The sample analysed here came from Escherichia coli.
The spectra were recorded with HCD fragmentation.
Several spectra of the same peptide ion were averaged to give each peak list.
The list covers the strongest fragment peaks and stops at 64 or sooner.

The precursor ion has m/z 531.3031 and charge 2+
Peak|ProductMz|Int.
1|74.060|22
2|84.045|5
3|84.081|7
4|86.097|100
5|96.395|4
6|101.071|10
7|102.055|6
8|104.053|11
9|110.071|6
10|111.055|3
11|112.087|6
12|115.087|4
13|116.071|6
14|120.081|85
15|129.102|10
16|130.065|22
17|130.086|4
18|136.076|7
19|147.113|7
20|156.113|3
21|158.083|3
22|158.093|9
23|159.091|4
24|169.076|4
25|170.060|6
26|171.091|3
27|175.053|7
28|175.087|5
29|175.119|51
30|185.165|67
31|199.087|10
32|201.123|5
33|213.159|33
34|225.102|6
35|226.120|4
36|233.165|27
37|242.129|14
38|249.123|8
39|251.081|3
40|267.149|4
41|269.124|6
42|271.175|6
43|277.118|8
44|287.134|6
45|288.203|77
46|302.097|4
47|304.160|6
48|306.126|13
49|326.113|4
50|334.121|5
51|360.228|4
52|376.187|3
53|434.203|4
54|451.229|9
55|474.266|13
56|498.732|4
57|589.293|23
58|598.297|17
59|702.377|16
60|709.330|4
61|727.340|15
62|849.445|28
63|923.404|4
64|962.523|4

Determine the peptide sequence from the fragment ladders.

Precursor (2+) at m/z 531.3031: neutral mass 1060.592 Da.

Here is the y series, read from the C-terminus and starting from water plus a proton (19.018):
y1 175.119: +156.101 = R
y2 288.203: +113.084 = L/I
y ion 474.266: +186.063 = a gap consistent with W, or A + D, or E + G
y ion 589.293: +115.027 = D
y ion 702.377: +113.084 = L/I
y ion 849.445: +147.068 = F
y ion 962.523: +113.078 = L/I
Delta (MH+ - last y): 99.08 = V

Stepping through the b ions from the N-terminus, beginning from a proton (1.007):
b2 213.159: +212.152 = a gap consistent with L/I + V
b3 360.228: +147.069 = F

Putting the steps together: VLFLD{186.063}LR. This is not a full sequence. L stands for leucine or isoleucine, which have the same mass.

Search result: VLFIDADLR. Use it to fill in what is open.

186.063 = AD (calculated 186.064)
Calculated mass 1060.592 Da; observed 1060.592 Da.

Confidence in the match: 99%
Fragment ions: imm L/I = 86.097 | imm R-NH3 = 112.087 | imm F = 120.081 | y1-NH3 = 158.093 | y1 = 175.119 | a2 = 185.165 | b2 = 213.159 | y2-NH3 = 271.175 | y2 = 288.203 | int. DAD = 302.097 | b3 = 360.228 | int. FID = 376.187 | y4 = 474.266 | y5 = 589.293 | y6 = 702.377 | y7 = 849.445 | y8 = 962.523